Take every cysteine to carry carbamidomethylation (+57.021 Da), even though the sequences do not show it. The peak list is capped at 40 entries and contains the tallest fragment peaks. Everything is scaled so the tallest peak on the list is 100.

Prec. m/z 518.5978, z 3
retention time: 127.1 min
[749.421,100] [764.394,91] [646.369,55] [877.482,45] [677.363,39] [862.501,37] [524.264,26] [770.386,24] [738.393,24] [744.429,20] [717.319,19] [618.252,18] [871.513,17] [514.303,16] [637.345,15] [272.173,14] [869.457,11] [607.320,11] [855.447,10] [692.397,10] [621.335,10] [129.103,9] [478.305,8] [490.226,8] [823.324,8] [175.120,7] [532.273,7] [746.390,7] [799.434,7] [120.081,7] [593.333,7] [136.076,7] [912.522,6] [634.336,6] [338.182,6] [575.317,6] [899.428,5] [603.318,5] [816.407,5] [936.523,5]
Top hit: SYTHEVVTLWYR
Assignment confidence: 0.99
Formula: C73H104N18O20; Calculated monoisotopic mass: 1552.7674 Da; Mass error: +2.7 ppm; Explained intensity: 18%; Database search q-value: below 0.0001; From protein: Cyclin-dependent kinase 2 homolog (BN1205_071520, A0A0F7V6V4); Location: 156-167
Matched peaks:
[749.421,100][none] [764.394,91][none] [646.369,55][none] [877.482,45][none] [677.363,39][none] [862.501,37][none] [524.264,26][y3] [770.386,24][none] [738.393,24][y5] [744.429,20][none] [717.319,19][b6] [618.252,18][b5] [871.513,17][none] [514.303,16][none] [637.345,15][y4] [272.173,14][none] [869.457,11][none] [607.320,11][none] [855.447,10][none] [692.397,10][none] [621.335,10][none] [129.103,9][none] [478.305,8][none] [490.226,8][none] [823.324,8][none] [175.120,7][y1] [532.273,7][none] [746.390,7][none] [799.434,7][none] [120.081,7][none] [593.333,7][none] [136.076,7][imm(Y)] [912.522,6][none] [634.336,6][none] [338.182,6][y2] [575.317,6][none] [899.428,5][b8-H2O] [603.318,5][none] [816.407,5][none] [936.523,5][y7]
Probably co-isolated: ATIGVDFALK, 2+, precursor 517.80. Ions: y4 478.31; y5 593.33; y6 692.40; y7 749.42; y8 862.50

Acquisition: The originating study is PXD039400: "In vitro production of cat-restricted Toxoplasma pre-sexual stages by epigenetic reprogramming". Organisms in this study: Homo sapiens and Toxoplasma gondii RH. The sample: strain: RH AP2XII-1 mAID / AP2XI-2 mAID; material: infected human foreskin fibroblast cells; genotype: AP2XII-1 and AP2XI-2 conditional double knockdown (auxin-inducible degron); treatment: indole-3-acetic acid (AP2 depletion); time: 48 h; medium: DMEM with 10% fetal bovine serum. The peptides result from digestion with trypsin. Mass spectrometer used: Q Exactive HF.